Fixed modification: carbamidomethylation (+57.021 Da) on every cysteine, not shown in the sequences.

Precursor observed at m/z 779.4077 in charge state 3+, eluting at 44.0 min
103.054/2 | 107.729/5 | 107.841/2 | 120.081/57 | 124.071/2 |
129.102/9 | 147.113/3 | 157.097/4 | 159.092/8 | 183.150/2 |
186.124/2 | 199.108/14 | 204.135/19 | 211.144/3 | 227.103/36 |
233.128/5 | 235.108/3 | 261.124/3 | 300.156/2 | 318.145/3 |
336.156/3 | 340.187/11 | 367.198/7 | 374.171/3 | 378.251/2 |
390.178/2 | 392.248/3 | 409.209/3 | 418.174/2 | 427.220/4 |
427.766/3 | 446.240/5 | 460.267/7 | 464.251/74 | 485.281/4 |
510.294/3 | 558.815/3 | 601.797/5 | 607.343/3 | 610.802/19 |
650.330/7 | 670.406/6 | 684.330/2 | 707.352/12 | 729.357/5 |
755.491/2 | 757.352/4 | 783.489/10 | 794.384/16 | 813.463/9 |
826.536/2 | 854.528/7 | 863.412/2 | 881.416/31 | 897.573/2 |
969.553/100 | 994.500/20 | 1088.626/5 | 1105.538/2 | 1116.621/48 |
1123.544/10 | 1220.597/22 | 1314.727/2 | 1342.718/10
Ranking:
1) GVFRPLLADFPELSSGWPYGK, probability 99%
PTMs: none | Elemental formula: C112H162N26O29 | Precursor mass error: +0.5 ppm | Intensity explained: 94% | Bond coverage: 17 of 20 | Taxon: Periplaneta americana | Precursor neutral mass: 2335.201 Da
Identified fragments:
969.553,b9
464.251,y4
120.081,immonium F
1116.621,b10
227.103,int PE
881.416,y8
1220.597,y11
994.500,y9
204.135,y2
610.802,y11(2+)
794.384,y7
199.108,int PE-28
707.352,y6
340.187,int PEL
1342.718,b12
1123.544,y10
783.489,b7
129.102,a2
159.092,immonium W
367.198,y3
854.528,b8
460.267,b4
650.330,y5
670.406,b6
233.128,int PY-28
1088.626,a10
446.240,y4-18
601.797,y11-18(2+)
427.220,int PELS
485.281,b9(2+)
157.097,b2
318.145,int PYG
558.815,b10(2+)
261.124,int PY
392.248,b7(2+)
211.144,int PL
427.766,b8(2+)
607.343,b11(2+)
374.171,int FPE
510.294,int PLLAD
147.113,y1
1105.538,y10-18
186.124,y2-18
300.156,int LAD
1314.727,a12
755.491,a7
826.536,a8
183.150,int PL-28
418.174,int SSGW
684.330,y12(2+)
863.412,y8-18

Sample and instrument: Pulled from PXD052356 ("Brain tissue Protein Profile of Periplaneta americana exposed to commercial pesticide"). This sample is of Periplaneta americana origin. Conditions of this sample: material: brain tissue; treatment: commercial pesticide (Laxman Rekha). Protein digestion was performed with trypsin. Mass spectrometer Q Exactive, fragmentation HCD.